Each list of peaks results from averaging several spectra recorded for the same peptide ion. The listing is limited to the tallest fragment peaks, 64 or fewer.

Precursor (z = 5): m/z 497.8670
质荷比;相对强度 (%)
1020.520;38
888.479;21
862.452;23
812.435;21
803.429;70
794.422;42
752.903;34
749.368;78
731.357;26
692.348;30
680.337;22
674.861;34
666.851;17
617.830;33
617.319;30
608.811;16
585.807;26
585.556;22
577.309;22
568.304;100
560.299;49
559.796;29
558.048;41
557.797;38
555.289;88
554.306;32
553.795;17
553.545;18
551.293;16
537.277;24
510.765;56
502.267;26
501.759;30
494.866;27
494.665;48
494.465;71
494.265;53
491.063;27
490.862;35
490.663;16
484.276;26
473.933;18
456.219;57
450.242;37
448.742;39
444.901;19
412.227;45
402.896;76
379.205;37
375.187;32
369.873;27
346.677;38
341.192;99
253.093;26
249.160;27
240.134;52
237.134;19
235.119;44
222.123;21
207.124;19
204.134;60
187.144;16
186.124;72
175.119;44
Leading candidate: EKFERTKPHVNVGTIGHVDHGK (secure)
Chemical formula: C109H173N35O32; Explained intensity: 69%; Bonds covered: 11 of 21
Matched peaks: b9-H2O 2+ 568.304 | y3 341.192 | y5 555.289 | y7 749.368 | y2-H2O 186.124 | precursor-NH3 5+ 494.465 | b14-H2O 2+ 803.429 | y2 204.134 | y4 456.219 | y10 2+ 510.765 | precursor-H2O 5+ 494.265 | b2-H2O 240.134 | y11 2+ 560.299 | precursor-NH3 5+ 13C 494.665 | PH internal 235.119 | y6 2+ 346.677 | y10 1020.520 | HVNV internal 450.242 | b13-H2O 2+ 752.903 | b11-H2O 2+ 674.861 | y12 2+ 13C 617.830 | y7 2+ 375.187 | y10-H2O 2+ 501.759 | y6 692.348 | y12 2+ 617.319 | precursor-NH3 5+ 13C2 494.866 | DH internal 253.093 | y7-H2O 731.357 | y10-H2O 2+ 13C 502.267 | y5-H2O 537.277 | y8 862.452 | b9 2+ 577.309 | b14 2+ 812.435 | b16-H2O 2+ 888.479 | PH-CO internal 207.124 | y13 3+ 444.901 | HV internal 237.134 | y13 2+ 666.851 | y12-NH3 2+ 608.811 | y11-H2O 2+ 551.293

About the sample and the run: Organism of origin: Escherichia coli. Fragment ions were generated by HCD.